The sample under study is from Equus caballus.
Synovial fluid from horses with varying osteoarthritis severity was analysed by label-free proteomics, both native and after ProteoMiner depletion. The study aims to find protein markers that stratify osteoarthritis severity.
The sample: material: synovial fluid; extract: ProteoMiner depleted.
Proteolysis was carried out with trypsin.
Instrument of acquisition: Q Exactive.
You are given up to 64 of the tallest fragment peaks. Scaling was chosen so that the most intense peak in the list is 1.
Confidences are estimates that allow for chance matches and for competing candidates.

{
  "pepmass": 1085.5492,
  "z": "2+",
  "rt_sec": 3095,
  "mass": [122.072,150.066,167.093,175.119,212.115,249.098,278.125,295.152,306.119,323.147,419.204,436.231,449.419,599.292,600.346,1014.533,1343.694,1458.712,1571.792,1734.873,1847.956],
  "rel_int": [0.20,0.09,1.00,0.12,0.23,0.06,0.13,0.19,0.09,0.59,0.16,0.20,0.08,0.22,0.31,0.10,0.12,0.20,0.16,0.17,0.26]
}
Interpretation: (+57.02)-HQLYIDETVNSNVPTNIR - very weak; H(+57.02)QLYIDETVNSNVPTNIR - very weak
Annotation (first sequence):
a1: 167.093
y1: 175.119
a2: 295.152
b2-NH3: 306.119
b2: 323.147
b3-NH3: 419.204
b3: 436.231
b4: 599.292
y5: 600.346
y9: 1014.533
y12: 1343.694
y13: 1458.712
y14: 1571.792
y15: 1734.873
y16: 1847.956